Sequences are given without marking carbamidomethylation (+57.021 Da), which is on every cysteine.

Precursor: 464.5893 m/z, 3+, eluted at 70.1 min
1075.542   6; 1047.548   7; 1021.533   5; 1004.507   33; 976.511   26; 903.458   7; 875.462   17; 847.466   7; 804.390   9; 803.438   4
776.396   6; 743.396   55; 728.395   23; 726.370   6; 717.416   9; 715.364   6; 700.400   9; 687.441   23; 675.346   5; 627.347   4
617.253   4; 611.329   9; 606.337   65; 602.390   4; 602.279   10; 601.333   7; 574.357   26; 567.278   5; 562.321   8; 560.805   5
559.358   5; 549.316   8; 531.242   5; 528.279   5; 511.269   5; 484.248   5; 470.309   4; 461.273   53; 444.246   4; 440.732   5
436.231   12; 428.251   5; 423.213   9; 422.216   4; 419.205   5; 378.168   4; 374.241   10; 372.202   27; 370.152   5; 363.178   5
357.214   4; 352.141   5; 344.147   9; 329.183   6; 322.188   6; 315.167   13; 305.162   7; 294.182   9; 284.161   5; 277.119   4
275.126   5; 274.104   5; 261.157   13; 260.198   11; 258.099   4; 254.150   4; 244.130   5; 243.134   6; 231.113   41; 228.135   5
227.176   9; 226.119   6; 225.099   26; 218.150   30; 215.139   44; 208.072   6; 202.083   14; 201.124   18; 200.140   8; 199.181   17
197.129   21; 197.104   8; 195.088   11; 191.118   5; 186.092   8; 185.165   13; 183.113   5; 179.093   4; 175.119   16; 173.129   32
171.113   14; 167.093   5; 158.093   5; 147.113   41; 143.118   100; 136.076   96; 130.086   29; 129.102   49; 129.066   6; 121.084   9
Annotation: 147.113: y(1) +K | 218.150: y(2) +A | 1021.533: y(8) | 511.269: y(8)²⁺ | 560.805: y(9)²⁺ +V | 611.329: y(10)²⁺ +T | 171.113: b(2) +GI | 129.102: y(1)-H2O | 130.086: y(1)-NH3 | 200.140: y(2)-H2O | 201.124: y(2)-NH3 | 329.183: y(3)-H2O | 1004.507: y(8)-NH3 | 254.150: b(3)-H2O | 143.118: a(2) | 470.309: int(TVLR) | 528.279: int(LREE)
First choice: GITVLREEFEAK, very likely, 90%
Elemental formula: C62H102N16O20
Calculated mass: 1390.7456 Da
Backbone bonds with an ion: 5 of 11
Protein match: Alanine--tRNA ligase (alaS, D5RBP3)
Species: Fusobacterium nucleatum
Precursor neutral mass: 1390.746 Da

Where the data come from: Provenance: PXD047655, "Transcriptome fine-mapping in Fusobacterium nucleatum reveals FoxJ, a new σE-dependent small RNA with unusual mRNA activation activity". This one is from Fusobacterium nucleatum subsp. nucleatum ATCC 23726. Experimental condition: strain: ATCC 23726; material: cells; genome: NZ_CP028109.1. Proteins were proteolysed with trypsin. Note that the data were acquired on Orbitrap Fusion with HCD fragmentation.